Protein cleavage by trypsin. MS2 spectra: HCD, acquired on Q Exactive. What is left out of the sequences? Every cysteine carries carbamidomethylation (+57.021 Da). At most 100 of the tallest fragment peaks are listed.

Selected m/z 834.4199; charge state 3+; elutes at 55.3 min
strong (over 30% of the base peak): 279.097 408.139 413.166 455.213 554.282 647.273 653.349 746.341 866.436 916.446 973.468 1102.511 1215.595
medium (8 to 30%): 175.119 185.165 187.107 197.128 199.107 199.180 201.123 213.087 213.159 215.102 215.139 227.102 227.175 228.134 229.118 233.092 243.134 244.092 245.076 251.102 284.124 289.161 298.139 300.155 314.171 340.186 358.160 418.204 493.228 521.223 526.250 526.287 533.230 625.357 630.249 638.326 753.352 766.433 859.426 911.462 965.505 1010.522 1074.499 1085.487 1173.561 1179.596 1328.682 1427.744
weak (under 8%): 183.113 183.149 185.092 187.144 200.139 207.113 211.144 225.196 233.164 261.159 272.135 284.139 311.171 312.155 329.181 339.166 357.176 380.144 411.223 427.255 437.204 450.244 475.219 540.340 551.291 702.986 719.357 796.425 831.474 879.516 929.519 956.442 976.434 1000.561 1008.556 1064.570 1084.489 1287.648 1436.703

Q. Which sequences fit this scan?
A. YDEIPELDVVIIEGGIVNDENR (firm, 99%)

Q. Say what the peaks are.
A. 973.468 -> y9, 408.139 -> b3, 746.341 -> y6, 279.097 -> b2, 455.213 -> int. DEIP, 1102.511 -> y10, 647.273 -> y5, 1215.595 -> y11, 554.282 -> int. PELDV, 653.349 -> int. PELDVV, 916.446 -> y8, 418.204 -> y3, 227.102 -> int. PE, 175.119 -> y1, 340.186 -> int. EIP, 243.134 -> int. EI, 289.161 -> y2, 251.102 -> a2, 245.076 -> int. DE, 215.139 -> int. EI-CO, 1328.682 -> y12, 521.223 -> b4, 1173.561 -> b10, 1074.499 -> b9, 859.426 -> y7, 199.180 -> int. II-CO, 358.160 -> int. DEI, 185.165 -> int. VI-CO, 493.228 -> a4, 533.230 -> y4, 201.123 -> int. LD-CO, 199.107 -> int. PE-CO, 229.118 -> int. LD, 187.107 -> int. DV-CO, 1427.744 -> y13, 228.134 -> int. GGI, 1085.487 -> y10-NH3, 213.159 -> int. VI, 227.175 -> int. II, 244.092 -> int. EN, 314.171 -> int. DVV, 215.102 -> int. DV, 630.249 -> y5-NH3, 300.155 -> int. IEG, 427.255 -> int. LDVV, 380.144 -> a3, 357.176 -> int. IEGG, 272.135 -> y2-NH3, 183.149 -> int. IP-CO, 956.442 -> y9-NH3, 211.144 -> int. IP

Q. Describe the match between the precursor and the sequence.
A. The theoretical m/z is 834.4184, which gives an error of +1.8 ppm.

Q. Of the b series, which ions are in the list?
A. b2, b3, b4, b9 and b10.